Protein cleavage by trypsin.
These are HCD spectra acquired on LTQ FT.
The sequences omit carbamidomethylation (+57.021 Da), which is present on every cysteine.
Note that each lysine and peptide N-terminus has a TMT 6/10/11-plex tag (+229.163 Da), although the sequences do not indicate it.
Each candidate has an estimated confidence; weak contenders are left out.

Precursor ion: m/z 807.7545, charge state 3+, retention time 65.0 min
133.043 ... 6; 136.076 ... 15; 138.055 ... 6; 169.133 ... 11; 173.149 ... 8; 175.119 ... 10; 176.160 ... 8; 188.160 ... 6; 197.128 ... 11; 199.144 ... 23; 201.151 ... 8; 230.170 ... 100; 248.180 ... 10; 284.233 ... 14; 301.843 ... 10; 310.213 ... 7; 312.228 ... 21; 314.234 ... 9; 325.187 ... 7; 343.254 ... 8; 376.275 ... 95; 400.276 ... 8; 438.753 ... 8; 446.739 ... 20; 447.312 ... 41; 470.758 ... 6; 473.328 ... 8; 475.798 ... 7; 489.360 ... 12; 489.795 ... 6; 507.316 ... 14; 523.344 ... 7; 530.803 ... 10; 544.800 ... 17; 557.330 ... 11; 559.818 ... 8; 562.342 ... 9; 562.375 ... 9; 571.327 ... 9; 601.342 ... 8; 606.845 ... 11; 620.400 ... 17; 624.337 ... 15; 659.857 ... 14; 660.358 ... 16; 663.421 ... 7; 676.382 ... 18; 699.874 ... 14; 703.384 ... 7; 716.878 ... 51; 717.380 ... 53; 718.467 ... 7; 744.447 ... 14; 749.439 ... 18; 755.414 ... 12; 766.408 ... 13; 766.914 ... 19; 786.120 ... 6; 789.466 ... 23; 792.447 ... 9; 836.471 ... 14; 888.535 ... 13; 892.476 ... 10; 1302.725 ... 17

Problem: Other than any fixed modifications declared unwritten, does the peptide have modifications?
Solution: No, nothing to report.

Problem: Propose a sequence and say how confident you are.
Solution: MKPYYAADCAGDLMK - 0.90

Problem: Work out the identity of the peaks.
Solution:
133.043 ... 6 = Imm-C(cam); 136.076 ... 15 = Imm-Y; 138.055 ... 6 = n/a; 169.133 ... 11 = n/a; 173.149 ... 8 = n/a; 175.119 ... 10 = n/a; 176.160 ... 8 = n/a; 188.160 ... 6 = n/a; 197.128 ... 11 = n/a; 199.144 ... 23 = n/a; 201.151 ... 8 = n/a; 230.170 ... 100 = cleaved tag; 248.180 ... 10 = n/a; 284.233 ... 14 = n/a; 301.843 ... 10 = n/a; 310.213 ... 7 = n/a; 312.228 ... 21 = n/a; 314.234 ... 9 = n/a; 325.187 ... 7 = n/a; 343.254 ... 8 = n/a; 376.275 ... 95 = y1; 400.276 ... 8 = n/a; 438.753 ... 8 = n/a; 446.739 ... 20 = n/a; 447.312 ... 41 = n/a; 470.758 ... 6 = n/a; 473.328 ... 8 = n/a; 475.798 ... 7 = n/a; 489.360 ... 12 = n/a; 489.795 ... 6 = b4^2; 507.316 ... 14 = y2; 523.344 ... 7 = n/a; 530.803 ... 10 = n/a; 544.800 ... 17 = n/a; 557.330 ... 11 = n/a; 559.818 ... 8 = n/a; 562.342 ... 9 = n/a; 562.375 ... 9 = n/a; 571.327 ... 9 = b5^2; 601.342 ... 8 = n/a; 606.845 ... 11 = b6^2; 620.400 ... 17 = y3; 624.337 ... 15 = n/a; 659.857 ... 14 = n/a; 660.358 ... 16 = n/a; 663.421 ... 7 = n/a; 676.382 ... 18 = n/a; 699.874 ... 14 = b8^2; 703.384 ... 7 = n/a; 716.878 ... 51 = n/a; 717.380 ... 53 = n/a; 718.467 ... 7 = b2; 744.447 ... 14 = n/a; 749.439 ... 18 = n/a; 755.414 ... 12 = n/a; 766.408 ... 13 = n/a; 766.914 ... 19 = n/a; 786.120 ... 6 = n/a; 789.466 ... 23 = n/a; 792.447 ... 9 = y5; 836.471 ... 14 = n/a; 888.535 ... 13 = n/a; 892.476 ... 10 = n/a; 1302.725 ... 17 = n/a

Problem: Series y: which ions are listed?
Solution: y1, y2, y3 and y5.

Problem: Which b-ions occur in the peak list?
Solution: b2, b4, b5, b6 and b8.

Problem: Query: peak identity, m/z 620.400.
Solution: Peak at m/z 620.400, assigned y3: the last 3 residues (LMK), charge 1+.